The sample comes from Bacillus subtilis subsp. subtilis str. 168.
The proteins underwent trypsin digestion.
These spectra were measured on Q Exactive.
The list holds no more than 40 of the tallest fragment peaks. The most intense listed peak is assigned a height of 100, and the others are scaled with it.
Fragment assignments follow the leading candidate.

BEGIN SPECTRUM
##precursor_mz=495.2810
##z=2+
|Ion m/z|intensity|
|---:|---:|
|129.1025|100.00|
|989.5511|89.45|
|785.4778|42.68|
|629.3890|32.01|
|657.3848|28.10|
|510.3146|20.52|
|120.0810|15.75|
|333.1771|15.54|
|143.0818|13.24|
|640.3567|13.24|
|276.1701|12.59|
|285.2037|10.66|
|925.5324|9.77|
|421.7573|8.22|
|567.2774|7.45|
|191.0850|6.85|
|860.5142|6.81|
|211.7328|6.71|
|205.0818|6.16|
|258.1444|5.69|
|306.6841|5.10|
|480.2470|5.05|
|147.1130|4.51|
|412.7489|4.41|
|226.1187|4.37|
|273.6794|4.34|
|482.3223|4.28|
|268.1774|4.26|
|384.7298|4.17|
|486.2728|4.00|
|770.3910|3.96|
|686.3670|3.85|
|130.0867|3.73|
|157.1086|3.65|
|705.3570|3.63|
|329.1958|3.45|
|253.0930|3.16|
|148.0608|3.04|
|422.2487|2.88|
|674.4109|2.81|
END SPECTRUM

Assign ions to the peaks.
[(120.0810, "imm F"), (148.0608, "y1"), (205.0818, "y2"), (268.1774, "b2-NH3"), (285.2037, "b2"), (329.1958, "b5 2+"), (333.1771, "y3"), (384.7298, "b6-NH3 2+"), (412.7489, "b7-H2O 2+"), (421.7573, "b7 2+"), (480.2470, "y4"), (482.3223, "a4"), (486.2728, "precursor-H2O 2+"), (510.3146, "b4"), (629.3890, "a5"), (640.3567, "b5-NH3"), (657.3848, "b5"), (705.3570, "y6"), (785.4778, "b6"), (989.5511, "precursor")]

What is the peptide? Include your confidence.
RKPQFKGE
How sure: 0.99